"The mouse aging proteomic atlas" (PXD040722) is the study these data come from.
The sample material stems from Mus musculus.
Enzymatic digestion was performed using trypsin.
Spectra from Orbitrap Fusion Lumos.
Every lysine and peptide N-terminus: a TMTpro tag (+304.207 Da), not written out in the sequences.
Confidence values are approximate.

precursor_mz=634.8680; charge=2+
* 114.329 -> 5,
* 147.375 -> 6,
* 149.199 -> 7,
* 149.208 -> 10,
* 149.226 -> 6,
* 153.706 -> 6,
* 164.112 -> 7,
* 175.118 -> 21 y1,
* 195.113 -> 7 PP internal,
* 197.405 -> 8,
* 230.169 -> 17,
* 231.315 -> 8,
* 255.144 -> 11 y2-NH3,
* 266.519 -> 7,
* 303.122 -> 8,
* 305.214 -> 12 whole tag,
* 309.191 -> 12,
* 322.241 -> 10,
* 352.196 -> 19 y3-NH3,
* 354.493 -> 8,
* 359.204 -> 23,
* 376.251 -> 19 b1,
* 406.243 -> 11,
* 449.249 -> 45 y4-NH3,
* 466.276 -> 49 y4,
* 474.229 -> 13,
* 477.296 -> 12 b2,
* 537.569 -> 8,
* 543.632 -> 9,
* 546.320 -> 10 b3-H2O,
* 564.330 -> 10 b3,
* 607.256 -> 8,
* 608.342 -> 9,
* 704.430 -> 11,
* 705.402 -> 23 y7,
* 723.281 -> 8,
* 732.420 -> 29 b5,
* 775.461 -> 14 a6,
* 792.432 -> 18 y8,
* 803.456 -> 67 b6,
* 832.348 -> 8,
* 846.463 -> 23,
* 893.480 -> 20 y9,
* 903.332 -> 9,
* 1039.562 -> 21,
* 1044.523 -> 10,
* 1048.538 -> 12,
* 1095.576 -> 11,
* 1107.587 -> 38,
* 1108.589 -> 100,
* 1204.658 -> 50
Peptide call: ATSPAAPPPR
Conf.: 99%
Runners-up: -
Mods: only the fixed ones | Calculated mass: 1267.7209 Da | Explained intensity: 43% | Protein match: Synemin (Synm, Q70IV5) | Organism: Mus musculus | Order not shown by the fragments: P4-A5